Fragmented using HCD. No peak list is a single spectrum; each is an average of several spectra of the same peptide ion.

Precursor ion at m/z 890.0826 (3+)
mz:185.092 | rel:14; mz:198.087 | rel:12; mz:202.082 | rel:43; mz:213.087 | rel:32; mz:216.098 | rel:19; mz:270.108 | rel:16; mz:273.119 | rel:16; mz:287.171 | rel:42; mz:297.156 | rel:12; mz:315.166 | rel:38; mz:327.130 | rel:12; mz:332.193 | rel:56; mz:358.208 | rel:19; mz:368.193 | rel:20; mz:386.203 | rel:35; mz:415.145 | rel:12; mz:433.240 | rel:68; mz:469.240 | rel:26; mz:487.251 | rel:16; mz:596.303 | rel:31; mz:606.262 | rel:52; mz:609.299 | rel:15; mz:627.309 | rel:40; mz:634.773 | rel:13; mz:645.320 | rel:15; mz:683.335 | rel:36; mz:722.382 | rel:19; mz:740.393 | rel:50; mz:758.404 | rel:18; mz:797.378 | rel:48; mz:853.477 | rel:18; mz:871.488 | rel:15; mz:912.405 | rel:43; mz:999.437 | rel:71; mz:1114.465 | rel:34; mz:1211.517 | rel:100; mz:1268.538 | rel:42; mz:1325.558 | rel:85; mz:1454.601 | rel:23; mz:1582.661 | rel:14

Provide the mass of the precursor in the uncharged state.
2667.226 Da, which is the difference m/z − 1.00728 multiplied by 3.

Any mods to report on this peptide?
Negative.

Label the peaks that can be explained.
y3+ at 332.193 | y4+ at 433.240 | y5+ at 596.303 | y6+ at 683.335 | y7+ at 797.378 | y8+ at 912.405 | y9+ at 999.437 | y10+ at 1114.465 | y11+ at 1211.517 | y11++ at 606.262 | y12+ at 1268.538 | y12++ at 634.773 | y13+ at 1325.558 | y14+ at 1454.601 | y16+ at 1582.661 | b3+ at 202.082 | b4+ at 315.166 | b5+ at 386.203 | b6+ at 487.251 | b8+ at 645.320 | b9+ at 758.404 | b10+ at 871.488 | b4-H2O+ at 297.156 | b5-H2O+ at 368.193 | b6-H2O+ at 469.240 | b8-H2O+ at 627.309 | b9-H2O+ at 740.393 | b10-H2O+ at 853.477 | a4+ at 287.171 | a5+ at 358.208 | int(PD-CO) at 185.092 | int(NT-H2O) at 198.087 | int(PD) at 213.087 | int(NT) at 216.098 | int(GPD) at 270.108 | int(NTG) at 273.119 | int(GGPD) at 327.130 | int(PDSD) at 415.145

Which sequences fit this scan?
SGGLATGTIINTGAEGGPDSDNSYTGQK (99%)